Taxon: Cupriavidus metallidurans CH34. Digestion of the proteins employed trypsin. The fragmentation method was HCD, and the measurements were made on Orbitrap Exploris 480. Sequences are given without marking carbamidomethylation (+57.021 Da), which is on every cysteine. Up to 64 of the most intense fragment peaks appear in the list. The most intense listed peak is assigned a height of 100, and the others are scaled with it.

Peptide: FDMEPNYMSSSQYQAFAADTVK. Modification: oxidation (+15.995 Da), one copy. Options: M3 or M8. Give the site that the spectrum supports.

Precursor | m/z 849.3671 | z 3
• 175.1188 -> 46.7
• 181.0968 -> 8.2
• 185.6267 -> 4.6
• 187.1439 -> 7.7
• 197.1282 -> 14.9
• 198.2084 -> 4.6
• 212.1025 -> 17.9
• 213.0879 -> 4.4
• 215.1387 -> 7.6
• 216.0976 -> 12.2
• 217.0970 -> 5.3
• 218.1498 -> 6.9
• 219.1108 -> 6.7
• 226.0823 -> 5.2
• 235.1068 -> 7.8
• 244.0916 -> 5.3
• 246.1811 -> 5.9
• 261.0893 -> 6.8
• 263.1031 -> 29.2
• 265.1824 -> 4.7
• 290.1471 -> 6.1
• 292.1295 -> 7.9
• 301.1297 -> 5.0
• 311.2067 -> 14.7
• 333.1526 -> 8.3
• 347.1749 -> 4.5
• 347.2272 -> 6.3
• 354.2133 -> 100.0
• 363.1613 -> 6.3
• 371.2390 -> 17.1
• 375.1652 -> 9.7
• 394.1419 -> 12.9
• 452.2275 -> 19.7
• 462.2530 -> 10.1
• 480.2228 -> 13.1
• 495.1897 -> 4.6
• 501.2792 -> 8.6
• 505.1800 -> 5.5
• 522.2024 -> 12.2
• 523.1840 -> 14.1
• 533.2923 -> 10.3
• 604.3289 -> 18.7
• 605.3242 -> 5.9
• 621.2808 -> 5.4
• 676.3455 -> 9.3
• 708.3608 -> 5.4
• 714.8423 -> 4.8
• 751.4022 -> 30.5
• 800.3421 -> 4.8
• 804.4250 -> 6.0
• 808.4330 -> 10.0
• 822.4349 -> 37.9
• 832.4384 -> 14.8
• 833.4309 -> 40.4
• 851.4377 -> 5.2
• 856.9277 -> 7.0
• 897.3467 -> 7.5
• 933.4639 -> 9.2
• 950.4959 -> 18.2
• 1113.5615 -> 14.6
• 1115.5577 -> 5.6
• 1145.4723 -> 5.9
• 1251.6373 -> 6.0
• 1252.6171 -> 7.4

FDMEPNYM[+15.9949]SSSQYQAFAADTVK, modified at M8. The ions b3 at 394.1419, b4 at 523.1840 and b7 at 897.3467 fit M8 and not M3.

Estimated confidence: very high
Marked peaks: 235.1068 = a2; 246.1811 = y2; 263.1031 = b2; 290.1471 = int AFA; 347.2272 = y3; 375.1652 = int PNY; 394.1419 = b3; 462.2530 = y4; 495.1897 = a4; 505.1800 = b4-18; 522.2024 = int PNYM[+15.9949]; 523.1840 = b4; 533.2923 = y5; 604.3289 = y6; 751.4022 = y7; 800.3421 = y21^3; 804.4250 = y8-18; 822.4349 = y8; 897.3467 = b7; 933.4639 = y9-17; 950.4959 = y9; 1113.5615 = y10